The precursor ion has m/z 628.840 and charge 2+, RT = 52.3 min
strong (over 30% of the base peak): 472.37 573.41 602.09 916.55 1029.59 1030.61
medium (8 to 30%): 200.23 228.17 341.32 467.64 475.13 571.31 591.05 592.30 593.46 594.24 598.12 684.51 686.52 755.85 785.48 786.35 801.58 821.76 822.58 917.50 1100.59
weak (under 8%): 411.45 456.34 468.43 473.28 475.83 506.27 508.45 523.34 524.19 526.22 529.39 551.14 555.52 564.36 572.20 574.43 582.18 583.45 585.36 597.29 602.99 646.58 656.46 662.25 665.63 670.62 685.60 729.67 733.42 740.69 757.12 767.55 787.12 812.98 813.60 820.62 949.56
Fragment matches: 1029.59 (y9); 916.55 (y8); 472.37 (y4); 1030.61 (y9 M+1); 573.41 (y5); 228.17 (b2); 785.48 (b7); 571.31 (b5); 801.58 (y7); 200.23 (a2); 917.50 (y8 M+1); 684.51 (b6); 686.52 (y6); 341.32 (b3); 1100.59 (y10); 456.34 (b4); 574.43 (y5 M+1); 473.28 (y4 M+1); 767.55 (b7-H2O); 572.20 (b5 M+1); 685.60 (b6 M+1); 656.46 (a6)
Peptide call: (+57.02)-VAIDDITPIDK
Match confidence: leaning

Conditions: Taxonomy: Drosophila melanogaster. The sample: material: brain (adult neurons); genotype: elavGS-driven polyPR (90-100 repeats) with GSTAP tag; treatment: bait: polyPR; extract: tandem affinity purification (GSTAP). Protease for the digest: trypsin. Precursors were fragmented using CID; instrument: LTQ Orbitrap Velos. Fragments were measured at unit resolution, so match them within 0.5 m/z.